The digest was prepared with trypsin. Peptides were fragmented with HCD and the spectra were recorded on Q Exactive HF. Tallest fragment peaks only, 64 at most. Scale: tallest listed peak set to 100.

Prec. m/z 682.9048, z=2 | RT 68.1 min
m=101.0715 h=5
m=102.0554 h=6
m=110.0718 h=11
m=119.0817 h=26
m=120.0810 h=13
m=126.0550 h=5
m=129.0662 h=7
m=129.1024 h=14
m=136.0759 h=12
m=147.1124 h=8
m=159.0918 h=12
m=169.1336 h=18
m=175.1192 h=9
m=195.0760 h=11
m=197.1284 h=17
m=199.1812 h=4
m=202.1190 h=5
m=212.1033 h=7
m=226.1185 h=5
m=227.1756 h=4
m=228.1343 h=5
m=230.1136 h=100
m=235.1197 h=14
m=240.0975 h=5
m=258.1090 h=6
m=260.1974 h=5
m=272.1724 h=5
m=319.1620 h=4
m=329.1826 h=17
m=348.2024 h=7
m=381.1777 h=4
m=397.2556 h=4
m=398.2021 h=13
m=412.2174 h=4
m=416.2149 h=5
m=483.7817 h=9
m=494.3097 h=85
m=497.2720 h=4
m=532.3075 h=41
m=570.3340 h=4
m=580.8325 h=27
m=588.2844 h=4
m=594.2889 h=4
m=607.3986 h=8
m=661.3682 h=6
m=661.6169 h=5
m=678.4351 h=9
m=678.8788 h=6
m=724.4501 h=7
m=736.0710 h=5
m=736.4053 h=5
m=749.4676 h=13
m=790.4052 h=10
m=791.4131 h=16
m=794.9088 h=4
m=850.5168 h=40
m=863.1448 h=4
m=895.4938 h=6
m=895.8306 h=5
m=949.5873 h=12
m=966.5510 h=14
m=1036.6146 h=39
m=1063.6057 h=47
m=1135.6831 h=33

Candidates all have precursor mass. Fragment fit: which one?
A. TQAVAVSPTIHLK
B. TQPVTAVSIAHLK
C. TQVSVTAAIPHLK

Option C. The b and y ion matches total 6 for A, 5 for B and 14 for C.

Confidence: 99%
Peak identities:
- Q immonium, 101.0715
- H immonium, 110.0718
- y1-H2O, 129.1024
- y1, 147.1124
- a2, 202.1190
- b2-H2O, 212.1033
- internal-QV, 228.1343
- b2, 230.1136
- internal-PH, 235.1197
- y2, 260.1974
- b3, 329.1826
- internal-IPH, 348.2024
- y3, 397.2556
- b4-H2O, 398.2021
- b4, 416.2149
- y4, 494.3097
- b5-H2O, 497.2720
- y5, 607.3986
- y6, 678.4351
- y7, 749.4676
- y8, 850.5168
- y9, 949.5873
- y10, 1036.6146
- y11, 1135.6831